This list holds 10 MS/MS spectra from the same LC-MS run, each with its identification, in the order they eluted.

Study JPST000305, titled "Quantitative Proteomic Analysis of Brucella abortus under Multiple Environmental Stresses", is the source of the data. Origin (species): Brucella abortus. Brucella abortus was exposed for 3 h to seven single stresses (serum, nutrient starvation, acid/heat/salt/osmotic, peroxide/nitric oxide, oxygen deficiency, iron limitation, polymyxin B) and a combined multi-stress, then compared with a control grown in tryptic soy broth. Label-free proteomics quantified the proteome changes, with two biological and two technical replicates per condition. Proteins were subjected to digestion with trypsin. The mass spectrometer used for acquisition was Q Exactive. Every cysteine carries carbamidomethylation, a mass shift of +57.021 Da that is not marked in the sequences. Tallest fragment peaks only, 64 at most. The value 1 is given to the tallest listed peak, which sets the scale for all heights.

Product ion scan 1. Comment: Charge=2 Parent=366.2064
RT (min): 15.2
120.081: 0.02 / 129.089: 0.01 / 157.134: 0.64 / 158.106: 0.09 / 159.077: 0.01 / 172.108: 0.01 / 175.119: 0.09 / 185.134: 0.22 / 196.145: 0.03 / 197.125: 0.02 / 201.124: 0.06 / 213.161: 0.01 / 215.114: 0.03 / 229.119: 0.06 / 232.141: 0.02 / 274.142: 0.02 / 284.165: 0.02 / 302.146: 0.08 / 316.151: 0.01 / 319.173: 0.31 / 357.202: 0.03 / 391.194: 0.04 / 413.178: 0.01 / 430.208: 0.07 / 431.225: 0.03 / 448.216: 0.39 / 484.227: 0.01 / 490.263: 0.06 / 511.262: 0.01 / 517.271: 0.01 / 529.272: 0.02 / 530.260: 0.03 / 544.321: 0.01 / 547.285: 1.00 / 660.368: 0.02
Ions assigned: {"175.119": "y1", "232.141": "y2", "319.173": "y3", "448.216": "y4", "547.285": "y5", "660.368": "y6", "215.114": "y2-NH3", "302.146": "y3-NH3", "430.208": "y4-H2O", "529.272": "y5-H2O", "530.260": "y5-NH3", "157.134": "a2", "357.202": "p-H2O^2", "201.124": "internal-VE-CO", "213.161": "internal-IV", "229.119": "internal-VE", "316.151": "internal-VES"}
Interpretation: AIVESGR
Certainty: near certain, 99%
Competing matches: none close
Monoisotopic mass: 730.3974 Da
Matched intensity: 82%
Source protein: Glyceraldehyde-3-phosphate dehydrogenase (gap, Q57BF2)

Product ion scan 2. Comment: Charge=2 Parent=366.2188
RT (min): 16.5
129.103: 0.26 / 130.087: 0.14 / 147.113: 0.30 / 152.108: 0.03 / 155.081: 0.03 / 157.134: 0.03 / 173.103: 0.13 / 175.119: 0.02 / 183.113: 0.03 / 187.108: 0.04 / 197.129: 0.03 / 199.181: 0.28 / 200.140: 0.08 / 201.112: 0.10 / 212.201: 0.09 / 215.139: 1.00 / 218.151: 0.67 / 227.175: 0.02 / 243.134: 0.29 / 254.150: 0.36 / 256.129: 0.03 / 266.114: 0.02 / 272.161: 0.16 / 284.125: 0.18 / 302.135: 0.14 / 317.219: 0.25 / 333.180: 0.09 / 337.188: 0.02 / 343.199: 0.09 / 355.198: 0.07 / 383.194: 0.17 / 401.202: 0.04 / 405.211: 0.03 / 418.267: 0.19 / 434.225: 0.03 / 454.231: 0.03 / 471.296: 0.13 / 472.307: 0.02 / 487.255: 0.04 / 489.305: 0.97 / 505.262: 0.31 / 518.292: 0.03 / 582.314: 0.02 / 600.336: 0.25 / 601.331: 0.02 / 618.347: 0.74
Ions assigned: {"147.113": "y1", "218.151": "y2", "317.219": "y3", "418.267": "y4", "489.305": "y5", "618.347": "y6", "243.134": "b2", "129.103": "y1-H2O", "130.087": "y1-NH3", "200.140": "y2-H2O", "471.296": "y5-H2O", "600.336": "y6-H2O", "215.139": "a2", "254.150": "internal-ATV-H2O", "272.161": "internal-ATV", "284.125": "internal-EAT-H2O", "302.135": "internal-EAT", "343.199": "internal-ATVA", "401.202": "internal-EATV"}
Interpretation: LEATVAK
Certainty: near certain, 99%
Competing matches: none close
Monoisotopic mass: 730.4225 Da
Matched intensity: 78%
Source protein: Glucose-6-phosphate isomerase (pgi, Q57F73)

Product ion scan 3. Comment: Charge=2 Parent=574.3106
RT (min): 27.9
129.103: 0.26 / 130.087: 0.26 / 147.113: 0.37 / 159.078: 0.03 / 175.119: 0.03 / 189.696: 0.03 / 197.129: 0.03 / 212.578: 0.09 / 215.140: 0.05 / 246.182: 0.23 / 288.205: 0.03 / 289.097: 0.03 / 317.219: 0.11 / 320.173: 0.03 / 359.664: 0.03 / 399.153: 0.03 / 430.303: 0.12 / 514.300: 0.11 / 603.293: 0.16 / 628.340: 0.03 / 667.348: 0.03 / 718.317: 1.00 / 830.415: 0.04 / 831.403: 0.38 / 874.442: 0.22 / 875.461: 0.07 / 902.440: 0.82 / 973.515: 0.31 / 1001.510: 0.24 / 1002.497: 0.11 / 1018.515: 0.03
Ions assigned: {"147.113": "y1", "246.182": "y2", "317.219": "y3", "430.303": "y4", "320.173": "b2", "603.293": "b5", "718.317": "b6", "359.664": "b6^2", "831.403": "b7", "902.440": "b8", "1001.510": "b9", "129.103": "y1-H2O", "130.087": "y1-NH3", "874.442": "a8", "973.515": "a9", "399.153": "internal-PADD"}
Interpretation: RYPADDIAVK
Certainty: near certain, 99%
Competing matches: none close
Monoisotopic mass: 1146.6033 Da
Matched intensity: 86%
Source protein: Iron compound ABC transporter, periplasmic iron compound-binding protein (BruAb2_0476, Q578N6)

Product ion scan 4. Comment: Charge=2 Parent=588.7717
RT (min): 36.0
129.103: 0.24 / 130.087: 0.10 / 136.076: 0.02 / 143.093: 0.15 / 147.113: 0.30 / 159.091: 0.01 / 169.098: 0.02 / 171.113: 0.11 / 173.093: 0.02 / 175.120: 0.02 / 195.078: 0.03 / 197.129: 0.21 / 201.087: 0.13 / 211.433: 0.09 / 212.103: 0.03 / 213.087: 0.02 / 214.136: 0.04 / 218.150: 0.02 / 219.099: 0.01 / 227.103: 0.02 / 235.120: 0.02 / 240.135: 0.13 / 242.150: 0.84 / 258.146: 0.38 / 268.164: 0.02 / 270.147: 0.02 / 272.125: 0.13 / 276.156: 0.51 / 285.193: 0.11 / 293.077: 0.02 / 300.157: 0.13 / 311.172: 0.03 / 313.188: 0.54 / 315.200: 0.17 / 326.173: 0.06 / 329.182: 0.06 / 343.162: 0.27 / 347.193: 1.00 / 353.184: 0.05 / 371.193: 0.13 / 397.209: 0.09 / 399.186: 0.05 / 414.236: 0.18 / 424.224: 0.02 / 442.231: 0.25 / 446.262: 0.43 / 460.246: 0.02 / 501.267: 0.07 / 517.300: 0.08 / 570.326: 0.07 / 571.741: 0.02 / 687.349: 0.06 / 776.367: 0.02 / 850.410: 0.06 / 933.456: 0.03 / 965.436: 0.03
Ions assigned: {"147.113": "y1", "218.150": "y2", "315.200": "y3", "501.267": "y5", "687.349": "y6", "850.410": "y7", "965.436": "y8", "212.103": "b2", "129.103": "y1-H2O", "130.087": "y1-NH3", "195.078": "b2-NH3", "136.076": "imm. Y", "159.091": "imm. W"}
Interpretation: NPDYWGEPAK
Certainty: very likely, 90%
Competing matches: none close
Monoisotopic mass: 1175.5247 Da
Matched intensity: 15%
Source protein: ABC transporter, periplasmic substrate-binding protein (BruAb2_0952, Q576V0)

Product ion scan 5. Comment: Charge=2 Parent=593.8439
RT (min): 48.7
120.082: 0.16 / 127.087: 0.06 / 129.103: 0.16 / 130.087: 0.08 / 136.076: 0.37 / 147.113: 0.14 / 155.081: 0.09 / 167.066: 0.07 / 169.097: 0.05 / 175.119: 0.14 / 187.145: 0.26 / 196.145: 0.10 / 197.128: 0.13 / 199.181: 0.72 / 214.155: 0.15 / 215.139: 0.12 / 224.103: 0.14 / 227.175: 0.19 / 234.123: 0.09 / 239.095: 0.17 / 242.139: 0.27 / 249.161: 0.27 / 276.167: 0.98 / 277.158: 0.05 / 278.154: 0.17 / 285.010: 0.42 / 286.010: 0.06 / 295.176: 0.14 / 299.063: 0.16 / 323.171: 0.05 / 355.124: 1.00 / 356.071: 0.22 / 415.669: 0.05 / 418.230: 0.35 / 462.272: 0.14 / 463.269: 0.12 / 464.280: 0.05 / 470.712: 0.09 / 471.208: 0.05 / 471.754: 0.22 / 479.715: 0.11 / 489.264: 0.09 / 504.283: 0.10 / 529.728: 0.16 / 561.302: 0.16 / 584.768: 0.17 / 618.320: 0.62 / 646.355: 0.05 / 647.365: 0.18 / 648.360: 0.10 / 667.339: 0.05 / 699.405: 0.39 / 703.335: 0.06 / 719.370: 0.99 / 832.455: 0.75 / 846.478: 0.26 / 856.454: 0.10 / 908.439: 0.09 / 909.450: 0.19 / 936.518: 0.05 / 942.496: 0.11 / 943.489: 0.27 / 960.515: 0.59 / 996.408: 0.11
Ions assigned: {"175.119": "y1", "276.167": "y2", "504.283": "y4", "561.302": "y5", "618.320": "y6", "719.370": "y7", "832.455": "y8", "960.515": "y9", "227.175": "b2", "942.496": "y9-H2O", "943.489": "y9-NH3", "471.754": "y9-H2O^2", "199.181": "a2", "187.145": "internal-LT-CO", "197.128": "internal-LT-H2O", "215.139": "internal-LT"}
Interpretation: LIQLTGGLDTR
Certainty: near certain, 99%
Competing matches: none close
Monoisotopic mass: 1185.6717 Da
Matched intensity: 45%
Source protein: Elongation factor 4 (lepA, Q576S5)

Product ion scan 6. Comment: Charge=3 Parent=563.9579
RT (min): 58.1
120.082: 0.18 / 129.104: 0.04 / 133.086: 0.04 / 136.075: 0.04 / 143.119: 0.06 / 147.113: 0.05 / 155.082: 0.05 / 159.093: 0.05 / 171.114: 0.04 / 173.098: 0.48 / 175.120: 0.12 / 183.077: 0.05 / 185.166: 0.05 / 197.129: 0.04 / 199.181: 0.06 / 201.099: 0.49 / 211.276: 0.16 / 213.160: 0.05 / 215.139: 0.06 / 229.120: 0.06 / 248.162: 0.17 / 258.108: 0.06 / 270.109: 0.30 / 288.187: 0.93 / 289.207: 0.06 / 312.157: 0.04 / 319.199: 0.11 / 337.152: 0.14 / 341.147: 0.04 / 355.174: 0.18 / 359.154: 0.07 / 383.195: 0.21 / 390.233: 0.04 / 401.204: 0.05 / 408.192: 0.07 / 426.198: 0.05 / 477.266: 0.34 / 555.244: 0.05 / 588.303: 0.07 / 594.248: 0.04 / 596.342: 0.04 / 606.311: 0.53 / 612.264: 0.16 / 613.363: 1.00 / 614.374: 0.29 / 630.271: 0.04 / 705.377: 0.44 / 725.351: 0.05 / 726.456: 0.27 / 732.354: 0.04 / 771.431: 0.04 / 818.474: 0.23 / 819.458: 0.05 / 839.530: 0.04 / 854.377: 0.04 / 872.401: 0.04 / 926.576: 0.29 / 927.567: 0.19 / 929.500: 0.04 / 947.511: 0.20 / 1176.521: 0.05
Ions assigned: {"147.113": "y1", "248.162": "y2", "319.199": "y3", "390.233": "y4", "477.266": "y5", "606.311": "y6", "705.377": "y7", "818.474": "y8", "947.511": "y9", "630.271": "b7", "872.401": "b9", "129.104": "y1-H2O", "588.303": "y6-H2O", "929.500": "y9-H2O", "183.077": "b2-H2O", "426.198": "b5-H2O", "555.244": "b6-H2O", "612.264": "b7-H2O", "725.351": "b8-H2O", "854.377": "b9-H2O", "258.108": "internal-AEG", "359.154": "internal-TAEG"}
Interpretation: EAATAEGIEIVESAATK
Certainty: near certain, 99%
Competing matches: none close
Monoisotopic mass: 1688.8469 Da
Matched intensity: 31%
Source protein: ABC transporter, periplasmic substrate-binding protein, hypothetical (BruAb1_2028, Q57AK5)

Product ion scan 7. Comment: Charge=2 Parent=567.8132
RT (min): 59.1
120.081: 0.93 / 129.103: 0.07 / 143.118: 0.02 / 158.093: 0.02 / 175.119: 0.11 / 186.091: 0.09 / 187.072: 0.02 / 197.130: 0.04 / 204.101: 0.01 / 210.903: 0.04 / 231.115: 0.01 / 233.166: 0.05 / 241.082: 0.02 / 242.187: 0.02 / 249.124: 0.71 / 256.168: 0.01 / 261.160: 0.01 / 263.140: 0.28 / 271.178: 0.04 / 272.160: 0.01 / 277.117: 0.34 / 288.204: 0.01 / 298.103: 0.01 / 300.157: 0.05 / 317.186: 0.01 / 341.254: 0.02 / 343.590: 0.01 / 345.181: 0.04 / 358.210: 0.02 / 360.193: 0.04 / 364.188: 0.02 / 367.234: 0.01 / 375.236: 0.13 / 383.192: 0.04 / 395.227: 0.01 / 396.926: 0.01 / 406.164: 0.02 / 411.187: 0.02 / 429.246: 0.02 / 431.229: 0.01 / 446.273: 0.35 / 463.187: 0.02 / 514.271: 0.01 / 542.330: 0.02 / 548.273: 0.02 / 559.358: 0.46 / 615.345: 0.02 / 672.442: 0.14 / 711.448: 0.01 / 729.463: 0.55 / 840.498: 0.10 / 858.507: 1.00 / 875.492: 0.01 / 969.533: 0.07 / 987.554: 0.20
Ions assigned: {"175.119": "y1", "288.204": "y2", "375.236": "y3", "446.273": "y4", "559.358": "y5", "672.442": "y6", "729.463": "y7", "858.507": "y8", "987.554": "y9", "277.117": "b2", "406.164": "b3", "463.187": "b4", "158.093": "y1-NH3", "271.178": "y2-NH3", "358.210": "y3-NH3", "429.246": "y4-NH3", "542.330": "y5-NH3", "711.448": "y7-H2O", "840.498": "y8-H2O", "969.533": "y9-H2O", "249.124": "a2", "187.072": "internal-EG", "272.160": "internal-LAS", "300.157": "internal-EGL", "120.081": "imm. F"}
Interpretation: FEEGLLASLR
Certainty: near certain, 99%
Competing matches: none close
Monoisotopic mass: 1133.6081 Da
Matched intensity: 84%
Source protein: ATP synthase subunit alpha (atpA, Q57B86)

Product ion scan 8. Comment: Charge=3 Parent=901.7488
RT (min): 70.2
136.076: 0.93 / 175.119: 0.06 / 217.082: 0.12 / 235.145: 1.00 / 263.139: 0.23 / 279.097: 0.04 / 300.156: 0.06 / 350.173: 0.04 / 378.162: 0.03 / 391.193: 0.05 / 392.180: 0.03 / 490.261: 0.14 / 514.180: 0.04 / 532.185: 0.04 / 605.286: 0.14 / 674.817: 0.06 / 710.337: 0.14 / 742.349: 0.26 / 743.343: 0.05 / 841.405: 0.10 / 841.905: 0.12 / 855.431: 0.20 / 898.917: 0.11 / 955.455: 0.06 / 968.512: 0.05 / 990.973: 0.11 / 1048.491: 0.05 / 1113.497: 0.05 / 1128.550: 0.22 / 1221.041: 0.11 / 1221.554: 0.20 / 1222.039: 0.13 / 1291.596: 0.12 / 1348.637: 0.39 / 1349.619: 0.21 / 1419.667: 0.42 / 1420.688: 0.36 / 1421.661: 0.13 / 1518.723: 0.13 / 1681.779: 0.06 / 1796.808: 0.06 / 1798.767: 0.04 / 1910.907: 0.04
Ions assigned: {"175.119": "y1", "391.193": "y3", "490.261": "y4", "605.286": "y5", "742.349": "y6", "855.431": "y7", "968.512": "y8", "1128.550": "y9", "1291.596": "y10", "1348.637": "y11", "674.817": "y11^2", "1419.667": "y12", "710.337": "y12^2", "1518.723": "y13", "1681.779": "y14", "841.405": "y14^2", "1796.808": "y15", "898.917": "y15^2", "955.455": "y16^2", "990.973": "y17^2", "1048.491": "y18^2", "1221.041": "y21^2", "263.139": "b2", "350.173": "b3", "235.145": "a2", "217.082": "internal-SE", "279.097": "internal-DY", "300.156": "internal-DAL", "392.180": "internal-LDY", "136.076": "imm. Y", "841.905": "y14^2 isotope"}
Interpretation: YVSEEDALDYVAGYCIIHDVSER
Certainty: near certain, 99%
Competing matches: none close
Monoisotopic mass: 2702.2170 Da
Matched intensity: 81%
Source protein: Fumarylacetoacetate hydrolase family protein (BruAb1_0239, Q57FD8)

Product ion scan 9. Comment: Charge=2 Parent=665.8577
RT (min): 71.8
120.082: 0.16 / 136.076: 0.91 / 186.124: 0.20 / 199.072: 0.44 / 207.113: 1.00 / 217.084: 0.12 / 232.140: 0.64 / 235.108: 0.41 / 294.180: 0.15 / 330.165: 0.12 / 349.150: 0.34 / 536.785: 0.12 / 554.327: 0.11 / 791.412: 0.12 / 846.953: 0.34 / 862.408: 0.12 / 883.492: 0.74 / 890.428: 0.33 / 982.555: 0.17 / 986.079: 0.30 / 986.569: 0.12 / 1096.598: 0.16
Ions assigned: {"294.180": "y2", "554.327": "y4", "883.492": "y7", "982.555": "y8", "1096.598": "y9", "235.108": "b2", "349.150": "b3", "207.113": "a2", "330.165": "internal-SEL", "120.082": "imm. F", "136.076": "imm. Y"}
Interpretation: AYNVSELFLFK
Certainty: near certain, 99%
Competing matches: none close
Monoisotopic mass: 1329.6969 Da
Matched intensity: 60%
Source protein: RrF2 family protein (BruAb2_0662, Q577W2)

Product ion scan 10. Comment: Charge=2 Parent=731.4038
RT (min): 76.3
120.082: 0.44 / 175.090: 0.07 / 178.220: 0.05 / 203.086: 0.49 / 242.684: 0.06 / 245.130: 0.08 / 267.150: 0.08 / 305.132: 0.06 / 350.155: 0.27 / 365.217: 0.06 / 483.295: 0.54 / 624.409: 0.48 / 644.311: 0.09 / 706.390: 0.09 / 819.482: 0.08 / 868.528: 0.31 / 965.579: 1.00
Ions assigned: {"624.409": "y6", "868.528": "y8", "965.579": "y9", "483.295": "y9^2", "203.086": "b2", "350.155": "b3", "175.090": "a2", "245.130": "internal-FP", "365.217": "internal-PPAV", "120.082": "imm. F"}
Interpretation: AMFFPPFPPAVLK
Certainty: very likely, 90%
Competing matches: none close
Monoisotopic mass: 1460.7890 Da
Matched intensity: 88%
Source protein: GDP-perosamine N-formyltransferase (wbkC, Q2YML4)